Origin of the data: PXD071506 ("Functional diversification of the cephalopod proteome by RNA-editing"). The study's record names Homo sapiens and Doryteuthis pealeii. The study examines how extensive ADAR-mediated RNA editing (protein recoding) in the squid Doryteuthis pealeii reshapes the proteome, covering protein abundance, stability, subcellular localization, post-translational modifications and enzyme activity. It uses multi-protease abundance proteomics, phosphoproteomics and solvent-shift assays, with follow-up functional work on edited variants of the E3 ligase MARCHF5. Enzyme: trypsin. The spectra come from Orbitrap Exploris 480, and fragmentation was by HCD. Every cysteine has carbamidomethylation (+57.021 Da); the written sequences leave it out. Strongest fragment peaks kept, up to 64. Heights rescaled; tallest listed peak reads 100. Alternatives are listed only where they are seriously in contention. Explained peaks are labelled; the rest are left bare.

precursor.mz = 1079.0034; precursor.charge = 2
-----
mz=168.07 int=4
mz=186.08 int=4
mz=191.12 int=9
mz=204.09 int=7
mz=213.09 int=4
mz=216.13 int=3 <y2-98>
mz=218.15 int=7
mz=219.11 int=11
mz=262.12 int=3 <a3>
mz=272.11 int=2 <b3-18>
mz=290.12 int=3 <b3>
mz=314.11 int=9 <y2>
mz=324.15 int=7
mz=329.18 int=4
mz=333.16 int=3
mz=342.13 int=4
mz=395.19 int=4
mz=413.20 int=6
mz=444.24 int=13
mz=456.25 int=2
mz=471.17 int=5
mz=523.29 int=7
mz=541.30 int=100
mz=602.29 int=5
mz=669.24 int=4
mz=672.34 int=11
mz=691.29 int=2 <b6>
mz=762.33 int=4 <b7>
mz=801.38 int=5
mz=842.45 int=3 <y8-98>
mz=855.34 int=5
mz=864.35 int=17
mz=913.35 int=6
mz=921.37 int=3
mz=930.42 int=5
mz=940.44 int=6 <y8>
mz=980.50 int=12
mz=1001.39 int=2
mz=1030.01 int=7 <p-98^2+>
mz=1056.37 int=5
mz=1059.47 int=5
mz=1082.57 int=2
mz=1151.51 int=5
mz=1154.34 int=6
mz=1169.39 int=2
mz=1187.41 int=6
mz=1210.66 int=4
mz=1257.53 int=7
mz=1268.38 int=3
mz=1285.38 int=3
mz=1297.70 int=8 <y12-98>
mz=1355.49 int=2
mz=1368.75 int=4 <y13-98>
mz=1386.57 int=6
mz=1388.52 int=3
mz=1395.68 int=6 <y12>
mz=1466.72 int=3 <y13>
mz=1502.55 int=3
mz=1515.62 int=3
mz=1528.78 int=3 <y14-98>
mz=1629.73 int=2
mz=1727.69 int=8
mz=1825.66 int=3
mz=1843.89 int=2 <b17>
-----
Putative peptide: AMSLQCAPTEKPLSDTIKS[+79.9663], probability 0.80; AMSLQCAPTEKPLS[+79.9663]DTIKS, probability 0.05
From protein: Neurofilament protein (NF220, Q25388)
Location: 671-689
Precursor neutral mass: 2155.992 Da